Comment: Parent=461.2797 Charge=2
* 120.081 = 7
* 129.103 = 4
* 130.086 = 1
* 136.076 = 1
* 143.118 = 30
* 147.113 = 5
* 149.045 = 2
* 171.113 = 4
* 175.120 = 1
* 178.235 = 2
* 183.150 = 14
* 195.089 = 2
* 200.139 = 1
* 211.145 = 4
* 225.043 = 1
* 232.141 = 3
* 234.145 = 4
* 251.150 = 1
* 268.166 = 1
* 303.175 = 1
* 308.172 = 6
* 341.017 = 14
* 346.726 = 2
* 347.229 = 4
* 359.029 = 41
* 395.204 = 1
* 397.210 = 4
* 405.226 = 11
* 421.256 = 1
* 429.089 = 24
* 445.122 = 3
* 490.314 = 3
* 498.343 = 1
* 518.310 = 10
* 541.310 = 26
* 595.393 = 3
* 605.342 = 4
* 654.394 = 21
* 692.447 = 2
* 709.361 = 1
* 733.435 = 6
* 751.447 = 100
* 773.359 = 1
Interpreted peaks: 147.113 y1 +K, 234.145 y2 +S, 347.229 y3 +I, 541.310 y5 +GH, 654.394 y6 +L, 751.447 y7 +P, 171.113 b2 +GI, 268.166 b3 +P, 129.103 y1-H2O, 130.086 y1-NH3, 733.435 y7-H2O, 143.118 a2, 183.150 internal IP-CO, 195.089 internal GH, 211.145 internal IP, 251.150 internal HI, 308.172 internal LGH, 395.204 internal GHIS, 405.226 internal PLGH, 421.256 internal LGHI, 518.310 internal PLGHI, 605.342 internal PLGHIS
Peptide call: GIPLGHISK
Confidence: 0.98
PTMs: none | Chemical formula: C42H72N12O11 | Mass error: +0.5 ppm | Explained intensity: 68% | Taxon: Trichoplusia ni | Observed mass: 920.545 Da | Residues the ladder does not order: G1-I2, G5-H6

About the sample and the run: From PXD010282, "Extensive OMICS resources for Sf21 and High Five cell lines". Species listed for the study: Spodoptera frugiperda and Trichoplusia ni. The sample: strain: High Five; material: cells; extract: tryptic peptides, high pH reversed-phase prefractionated; method: MaxQuant Andromeda peak list, HCD FTMS. The protease here was trypsin. Processing: isotope clusters collapsed and converted to charge 1; other peaks left as measured.